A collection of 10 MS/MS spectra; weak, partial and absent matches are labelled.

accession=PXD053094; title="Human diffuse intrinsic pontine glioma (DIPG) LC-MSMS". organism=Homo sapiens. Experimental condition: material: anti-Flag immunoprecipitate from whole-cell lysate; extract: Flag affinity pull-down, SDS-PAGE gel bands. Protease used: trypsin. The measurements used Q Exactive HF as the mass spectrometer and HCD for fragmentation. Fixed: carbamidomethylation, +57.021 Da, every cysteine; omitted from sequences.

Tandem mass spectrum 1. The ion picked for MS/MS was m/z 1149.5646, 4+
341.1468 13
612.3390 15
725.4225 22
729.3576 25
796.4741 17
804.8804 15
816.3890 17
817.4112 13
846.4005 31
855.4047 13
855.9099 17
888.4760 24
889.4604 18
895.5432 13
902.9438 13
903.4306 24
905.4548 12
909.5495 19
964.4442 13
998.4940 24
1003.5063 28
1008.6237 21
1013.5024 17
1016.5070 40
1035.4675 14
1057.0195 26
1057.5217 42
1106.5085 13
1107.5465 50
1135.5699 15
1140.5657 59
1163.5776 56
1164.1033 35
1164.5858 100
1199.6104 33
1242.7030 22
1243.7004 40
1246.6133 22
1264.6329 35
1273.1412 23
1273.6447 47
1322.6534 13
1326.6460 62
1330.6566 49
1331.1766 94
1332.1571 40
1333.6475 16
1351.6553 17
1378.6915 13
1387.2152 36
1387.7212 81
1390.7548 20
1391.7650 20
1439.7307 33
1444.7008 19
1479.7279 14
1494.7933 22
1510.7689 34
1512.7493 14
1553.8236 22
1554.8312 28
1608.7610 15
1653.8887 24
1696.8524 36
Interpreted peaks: {"888.4760": "y8", "1003.5063": "y9 +D", "1140.5657": "y10 +H", "1326.6460": "y11 +W", "1439.7307": "y12 +L", "1510.7689": "y13 +A", "1696.8524": "y14 +W", "1013.5024": "y17^2 +TDI", "1057.0195": "y18^2 +S", "1107.5465": "y19^2 +T", "1164.1033": "y20^2 +L", "1199.6104": "y21^2 +A", "1273.1412": "y22^2 +F", "1330.6566": "y23^2 +D", "1387.2152": "y24^2 +I", "729.3576": "b6", "816.3890": "b7 +S", "903.4306": "b8 +S", "1016.5070": "b9 +L", "1163.5776": "b10 +F", "1264.6329": "b11 +T", "1351.6553": "b12 +S", "1479.7279": "b13 +Q", "1608.7610": "b14 +E", "804.8804": "b14^2", "855.4047": "b15^2 +T", "1378.6915": "y24-NH3^2", "998.4940": "b9-H2O", "1246.6133": "b11-H2O", "1333.6475": "b12-H2O", "846.4005": "b15-H2O^2", "902.9438": "b16-H2O^2", "855.9099": "b15^2 M+1", "1057.5217": "y18^2 M+1", "1273.6447": "y22^2 M+1", "1387.7212": "y24^2 M+1"}
Assignment: YSLDHISSLFTSQETLIDFALTSTDIWALWHDAENQTVVK - 90%
Modifications: none | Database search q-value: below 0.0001 | Protein: Nuclear pore complex protein Nup160 (NUP160, Q12769) | Protein positions: 381-420 | Organism: Homo sapiens | Order taken from the database: Y1-I6, T24-I26, A33-K40

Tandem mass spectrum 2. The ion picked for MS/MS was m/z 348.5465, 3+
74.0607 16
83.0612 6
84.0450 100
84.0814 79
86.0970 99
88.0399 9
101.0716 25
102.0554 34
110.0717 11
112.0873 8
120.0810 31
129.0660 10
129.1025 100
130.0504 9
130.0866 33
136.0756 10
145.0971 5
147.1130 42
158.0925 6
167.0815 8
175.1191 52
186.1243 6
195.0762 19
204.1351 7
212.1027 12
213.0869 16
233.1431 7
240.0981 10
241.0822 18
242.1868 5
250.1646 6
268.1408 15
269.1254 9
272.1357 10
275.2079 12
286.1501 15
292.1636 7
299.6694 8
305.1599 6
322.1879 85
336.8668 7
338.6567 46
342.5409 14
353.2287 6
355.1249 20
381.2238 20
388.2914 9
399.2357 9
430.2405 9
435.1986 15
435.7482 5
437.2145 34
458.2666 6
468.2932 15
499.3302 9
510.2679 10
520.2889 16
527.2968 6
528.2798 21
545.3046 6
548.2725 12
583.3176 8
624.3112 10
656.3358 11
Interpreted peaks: {"147.1130": "y1 +K", "74.0607": "y1^2", "275.2079": "y2 +K", "388.2914": "y3 +I", "286.1501": "b2 +ER", "399.2357": "b3 +L", "528.2798": "b4 +E", "656.3358": "b5 +Q", "129.1025": "y1-H2O", "130.0866": "y1-NH3", "499.3302": "y4-NH3", "250.1646": "y4-NH3^2", "268.1408": "b2-H2O", "269.1254": "b2-NH3", "381.2238": "b3-H2O", "510.2679": "b4-H2O", "102.0554": "a1", "342.5409": "parent-H2O^3", "527.2968": "int. RLEQ", "84.0450": "imm. E-H2O", "84.0814": "imm. K-NH3", "86.0970": "imm. L/I", "101.0716": "imm. Q", "112.0873": "imm. R-NH3"}
Assignment: ERLEQIKK - 99%
Modifications: none | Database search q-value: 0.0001 | Protein: Eukaryotic translation initiation factor 3 subunit A (EIF3A, Q14152) | Protein positions: 638-645 | Organism: Homo sapiens | Order taken from the database: E1-R2

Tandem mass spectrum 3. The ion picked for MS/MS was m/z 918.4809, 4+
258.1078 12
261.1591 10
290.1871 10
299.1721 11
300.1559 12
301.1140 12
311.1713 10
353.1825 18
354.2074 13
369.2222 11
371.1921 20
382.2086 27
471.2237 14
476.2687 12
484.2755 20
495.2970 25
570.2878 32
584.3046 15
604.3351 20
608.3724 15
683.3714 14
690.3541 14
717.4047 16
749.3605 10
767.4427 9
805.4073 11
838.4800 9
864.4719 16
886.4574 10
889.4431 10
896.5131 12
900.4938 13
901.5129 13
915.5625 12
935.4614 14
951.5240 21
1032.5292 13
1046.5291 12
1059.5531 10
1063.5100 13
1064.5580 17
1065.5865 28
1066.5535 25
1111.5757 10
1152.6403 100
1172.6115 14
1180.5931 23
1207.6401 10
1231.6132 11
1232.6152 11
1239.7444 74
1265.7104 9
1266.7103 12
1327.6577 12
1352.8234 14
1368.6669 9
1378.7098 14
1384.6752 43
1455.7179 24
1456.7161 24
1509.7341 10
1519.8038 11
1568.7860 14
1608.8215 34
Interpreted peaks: {"476.2687": "y4", "604.3351": "y5 +Q", "717.4047": "y6 +I", "864.4719": "y7 +F", "951.5240": "y8 +S", "1066.5535": "y9 +D", "1180.5931": "y10 +N", "1327.6577": "y11 +F", "1384.6752": "y12 +G", "1455.7179": "y13 +A", "1568.7860": "y14 +I", "300.1559": "b3 +IDA", "1231.6132": "b11", "1378.7098": "b12 +F", "1509.7341": "b13 +M", "1608.8215": "b14 +V", "1172.6115": "b23^2", "299.1721": "int. GGAI", "311.1713": "int. PVGG", "353.1825": "int. IQE-H2O", "371.1921": "int. IQE", "382.2086": "int. PVGGA", "484.2755": "int. IQEI", "495.2970": "int. PVGGAI", "1232.6152": "b11 M+1", "1456.7161": "y13 M+1"}
Assignment: IDAFVQSLDKNFMVPVGGAIIAGFNDSFIQEISK - 90%
Modifications: none | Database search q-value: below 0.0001 | Protein: O-phosphoseryl-tRNA(Sec) selenium transferase (SEPSECS, Q9HD40) | Protein positions: 275-308 | Organism: Homo sapiens | Order taken from the database: I1-A3, F4-N11, P15-I20, E31-K34

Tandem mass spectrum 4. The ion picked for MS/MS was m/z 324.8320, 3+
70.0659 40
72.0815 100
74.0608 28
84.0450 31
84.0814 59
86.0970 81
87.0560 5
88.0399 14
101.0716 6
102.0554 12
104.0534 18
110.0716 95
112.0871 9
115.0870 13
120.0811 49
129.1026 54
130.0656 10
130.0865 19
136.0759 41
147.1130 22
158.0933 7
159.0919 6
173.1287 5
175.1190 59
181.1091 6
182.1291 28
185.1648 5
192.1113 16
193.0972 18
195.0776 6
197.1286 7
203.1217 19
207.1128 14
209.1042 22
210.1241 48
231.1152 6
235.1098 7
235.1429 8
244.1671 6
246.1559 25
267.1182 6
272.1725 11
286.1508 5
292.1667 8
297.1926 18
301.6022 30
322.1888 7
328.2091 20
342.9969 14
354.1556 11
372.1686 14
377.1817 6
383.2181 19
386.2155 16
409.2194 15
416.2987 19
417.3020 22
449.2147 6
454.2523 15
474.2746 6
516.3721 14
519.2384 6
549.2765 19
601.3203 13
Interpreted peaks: {"175.1190": "y1 +R", "246.1559": "y2 +A", "383.2181": "y3 +H", "192.1113": "y3^2", "454.2523": "y4 +A", "601.3203": "y5 +F", "209.1042": "b2 +HA", "372.1686": "b3 +Y", "519.2384": "b4 +F", "158.0933": "y1-NH3", "354.1556": "b3-H2O", "181.1091": "a2", "110.0716": "imm. H", "112.0871": "imm. R-NH3", "120.0811": "imm. F", "136.0759": "imm. Y"}
Assignment: HAYFAHAR - 99%
Modifications: none | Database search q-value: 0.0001 | Protein: Crooked neck-like protein 1 (CRNKL1, Q9BZJ0) | Protein positions: 389-396 | Organism: Homo sapiens | Order taken from the database: H1-A2

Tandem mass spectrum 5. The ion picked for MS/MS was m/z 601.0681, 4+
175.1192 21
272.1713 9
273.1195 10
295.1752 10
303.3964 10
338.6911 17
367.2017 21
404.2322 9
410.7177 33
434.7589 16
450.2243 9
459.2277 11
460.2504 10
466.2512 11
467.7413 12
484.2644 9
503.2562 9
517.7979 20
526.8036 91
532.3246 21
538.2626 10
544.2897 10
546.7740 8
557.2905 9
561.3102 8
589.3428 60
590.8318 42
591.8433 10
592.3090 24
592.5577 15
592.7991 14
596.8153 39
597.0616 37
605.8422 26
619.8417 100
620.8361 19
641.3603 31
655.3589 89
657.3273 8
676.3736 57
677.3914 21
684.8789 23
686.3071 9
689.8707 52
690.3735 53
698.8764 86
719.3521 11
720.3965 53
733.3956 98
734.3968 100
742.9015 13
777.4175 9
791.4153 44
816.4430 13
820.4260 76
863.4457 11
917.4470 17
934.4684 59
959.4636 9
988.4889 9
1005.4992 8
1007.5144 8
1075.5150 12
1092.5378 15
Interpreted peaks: {"698.8764": "y11^2", "466.2512": "y11^3", "734.3968": "y12^2 +A", "791.4153": "y13^2 +N", "820.4260": "b8", "410.7177": "b8^2", "934.4684": "b9 +N", "467.7413": "b9^2", "1005.4992": "b10 +A", "503.2562": "b10^2", "917.4470": "b9-NH3", "459.2277": "b9-NH3^2", "988.4889": "b10-NH3", "676.3736": "b13-H2O^2", "596.8153": "parent-NH3^4", "597.0616": "parent-NH3^4 M+1"}
Assignment: SGVQTLPHNAKVHYNYANFLK - 60%; alternatively another sequence or form - 40%

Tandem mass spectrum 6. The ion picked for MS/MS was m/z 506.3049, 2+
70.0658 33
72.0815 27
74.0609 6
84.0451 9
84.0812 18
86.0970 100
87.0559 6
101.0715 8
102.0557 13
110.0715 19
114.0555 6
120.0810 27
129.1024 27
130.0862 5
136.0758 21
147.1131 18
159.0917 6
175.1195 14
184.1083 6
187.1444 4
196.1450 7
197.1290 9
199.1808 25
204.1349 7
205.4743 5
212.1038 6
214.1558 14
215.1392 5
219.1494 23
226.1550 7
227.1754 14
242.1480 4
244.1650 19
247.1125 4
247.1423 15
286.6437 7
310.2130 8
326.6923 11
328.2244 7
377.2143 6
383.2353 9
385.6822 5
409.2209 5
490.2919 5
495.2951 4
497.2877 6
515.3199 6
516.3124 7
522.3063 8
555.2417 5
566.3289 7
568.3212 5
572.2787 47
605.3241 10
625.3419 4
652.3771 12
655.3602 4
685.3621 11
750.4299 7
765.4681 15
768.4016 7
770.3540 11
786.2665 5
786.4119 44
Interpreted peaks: {"147.1131": "y1 +K", "244.1650": "y2 +P", "515.3199": "y5 +ASL", "652.3771": "y6 +H", "326.6923": "y6^2", "765.4681": "y7 +I", "383.2353": "y7^2", "247.1423": "b2 +FV", "497.2877": "b4 +IH", "568.3212": "b5 +A", "655.3602": "b6 +S", "129.1024": "y1-H2O", "130.0862": "y1-NH3", "226.1550": "y2-H2O", "750.4299": "b7-H2O", "219.1494": "a2", "409.2209": "int. IHAS", "70.0658": "imm. P", "72.0815": "imm. V", "84.0812": "imm. K-NH3", "86.0970": "imm. L/I", "110.0715": "imm. H", "120.0810": "imm. F"}
Assignment: FVIHASLPK - 99%
Modifications: none | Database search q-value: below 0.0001 | Protein: RecQ-like DNA helicase BLM (BLM, P54132) | Protein positions: 960-968 | Organism: Homo sapiens | Order taken from the database: F1-V2

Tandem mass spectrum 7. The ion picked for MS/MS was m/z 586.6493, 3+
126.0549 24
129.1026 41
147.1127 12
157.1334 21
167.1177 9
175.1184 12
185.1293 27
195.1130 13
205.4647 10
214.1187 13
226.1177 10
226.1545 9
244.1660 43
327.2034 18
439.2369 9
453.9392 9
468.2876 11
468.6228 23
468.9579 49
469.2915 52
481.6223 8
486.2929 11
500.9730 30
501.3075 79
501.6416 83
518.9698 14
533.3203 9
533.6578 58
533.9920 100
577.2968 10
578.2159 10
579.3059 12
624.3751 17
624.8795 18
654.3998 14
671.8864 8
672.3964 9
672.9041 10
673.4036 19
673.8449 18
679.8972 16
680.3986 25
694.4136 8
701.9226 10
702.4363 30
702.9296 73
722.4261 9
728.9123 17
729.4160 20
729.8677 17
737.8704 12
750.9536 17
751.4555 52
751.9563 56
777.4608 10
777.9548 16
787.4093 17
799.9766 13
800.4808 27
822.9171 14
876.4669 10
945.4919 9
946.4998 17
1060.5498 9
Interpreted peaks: {"147.1127": "y1 +K", "244.1660": "y2 +P", "945.4919": "y8", "673.8449": "y12^2", "737.8704": "y13^2 +Q", "787.4093": "y14^2 +V", "185.1293": "b2 +LA", "129.1026": "y1-H2O", "226.1545": "y2-H2O", "167.1177": "b2-H2O", "157.1334": "a2"}
Assignment: LAVQNSSLHDIQHAPK - 90%
Modifications: none | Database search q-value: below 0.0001 | Protein: TATA-binding protein-associated factor 172 (BTAF1, O14981) | Protein positions: 1600-1615 | Organism: Homo sapiens | Order taken from the database: L1-A2, N5-L8, H9-A14

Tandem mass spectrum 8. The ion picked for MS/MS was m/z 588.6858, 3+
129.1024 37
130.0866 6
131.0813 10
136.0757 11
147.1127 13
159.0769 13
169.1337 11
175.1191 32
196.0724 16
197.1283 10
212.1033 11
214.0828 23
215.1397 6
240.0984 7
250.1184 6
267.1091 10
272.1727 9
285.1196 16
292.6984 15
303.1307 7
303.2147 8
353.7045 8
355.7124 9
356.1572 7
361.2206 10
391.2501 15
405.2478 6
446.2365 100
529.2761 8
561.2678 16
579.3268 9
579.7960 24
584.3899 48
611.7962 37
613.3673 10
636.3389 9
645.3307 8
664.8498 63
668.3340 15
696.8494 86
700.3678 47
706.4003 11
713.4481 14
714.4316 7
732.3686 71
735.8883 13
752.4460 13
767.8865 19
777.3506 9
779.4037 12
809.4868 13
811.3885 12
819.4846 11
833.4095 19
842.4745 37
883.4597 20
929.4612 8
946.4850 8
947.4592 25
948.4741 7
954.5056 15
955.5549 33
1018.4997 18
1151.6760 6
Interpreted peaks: {"175.1191": "y1 +R", "355.7124": "y6^2", "809.4868": "y7 +V", "405.2478": "y7^2", "613.3673": "b6", "955.5549": "b8 +WR", "1151.6760": "b10 +VP"}
Assignment: LSQVKGWRVPILPDR - 90%
Modifications: none | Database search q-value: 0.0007 | Protein: Transmembrane protein 132E (TMEM132E, Q6IEE7) | Protein positions: 548-562 | Organism: Homo sapiens | Order taken from the database: L1-G6, W7-R8, I11-D14

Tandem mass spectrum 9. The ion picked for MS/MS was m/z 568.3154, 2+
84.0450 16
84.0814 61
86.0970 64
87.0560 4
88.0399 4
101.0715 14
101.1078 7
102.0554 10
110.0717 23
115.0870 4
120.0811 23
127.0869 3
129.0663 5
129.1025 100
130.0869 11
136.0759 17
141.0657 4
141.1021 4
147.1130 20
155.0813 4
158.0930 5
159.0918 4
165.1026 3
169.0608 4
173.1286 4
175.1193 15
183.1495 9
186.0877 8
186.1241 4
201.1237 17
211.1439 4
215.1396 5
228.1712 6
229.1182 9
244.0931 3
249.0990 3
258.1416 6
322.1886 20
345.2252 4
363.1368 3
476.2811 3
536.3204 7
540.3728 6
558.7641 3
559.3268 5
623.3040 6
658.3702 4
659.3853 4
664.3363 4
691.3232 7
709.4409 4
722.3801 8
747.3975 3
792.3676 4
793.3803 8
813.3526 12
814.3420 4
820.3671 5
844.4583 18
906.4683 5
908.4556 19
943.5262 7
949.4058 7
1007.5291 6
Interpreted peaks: {"147.1130": "y1 +K", "623.3040": "y5", "722.3801": "y6 +V", "908.4556": "y7 +W", "1007.5291": "y8 +V", "228.1712": "b2 +KV", "747.3975": "b6", "129.1025": "y1-H2O", "130.0869": "y1-NH3", "258.1416": "y2-H2O", "844.4583": "y7-CH4SO", "943.5262": "y8-CH4SO", "211.1439": "b2-NH3", "101.1078": "a1", "84.0450": "imm. E-H2O", "84.0814": "imm. K-NH3", "86.0970": "imm. L/I", "102.0554": "imm. E", "159.0918": "imm. W"}
Assignment: KVWVM[Oxidation]SLEK - 99%
Modifications: oxidation on M5 | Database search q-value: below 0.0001 | Protein: Cyclic AMP-responsive element-binding protein 5 (CREB5, Q02930) | Protein positions: 397-405 | Organism: Homo sapiens | Order taken from the database: M5-S6, L7-E8

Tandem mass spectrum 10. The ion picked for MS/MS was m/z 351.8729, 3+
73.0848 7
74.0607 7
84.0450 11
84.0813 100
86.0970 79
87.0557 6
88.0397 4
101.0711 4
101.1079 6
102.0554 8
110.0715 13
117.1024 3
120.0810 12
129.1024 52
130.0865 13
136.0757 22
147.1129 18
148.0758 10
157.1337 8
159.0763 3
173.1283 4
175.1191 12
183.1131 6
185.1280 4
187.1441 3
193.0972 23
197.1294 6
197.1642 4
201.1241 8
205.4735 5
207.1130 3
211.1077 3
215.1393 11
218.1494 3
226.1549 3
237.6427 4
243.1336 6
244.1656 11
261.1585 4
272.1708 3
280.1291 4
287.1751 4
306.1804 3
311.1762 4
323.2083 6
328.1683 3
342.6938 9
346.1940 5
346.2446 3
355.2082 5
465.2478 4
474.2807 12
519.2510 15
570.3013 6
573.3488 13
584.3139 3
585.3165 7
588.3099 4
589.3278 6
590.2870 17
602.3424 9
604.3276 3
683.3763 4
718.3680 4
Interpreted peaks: {"147.1129": "y1 +K", "74.0607": "y1^2", "218.1494": "y2 +A", "355.2082": "y3 +H", "570.3013": "y5 +SQ", "683.3763": "y6 +I", "129.1024": "y1-H2O", "130.0865": "y1-NH3", "201.1241": "y2-NH3", "101.1079": "a1", "346.1940": "parent-NH3^3", "84.0450": "imm. E-H2O", "84.0813": "imm. K-NH3", "86.0970": "imm. L/I", "101.0711": "imm. Q", "102.0554": "imm. E", "110.0715": "imm. H"}
Assignment: KIEISQHAK - 98%
Modifications: none | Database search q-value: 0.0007 | Protein: Large ribosomal subunit protein eL43 (RPL37A, P61513) | Protein positions: 28-36 | Organism: Homo sapiens | Order taken from the database: K1-E3, S5-Q6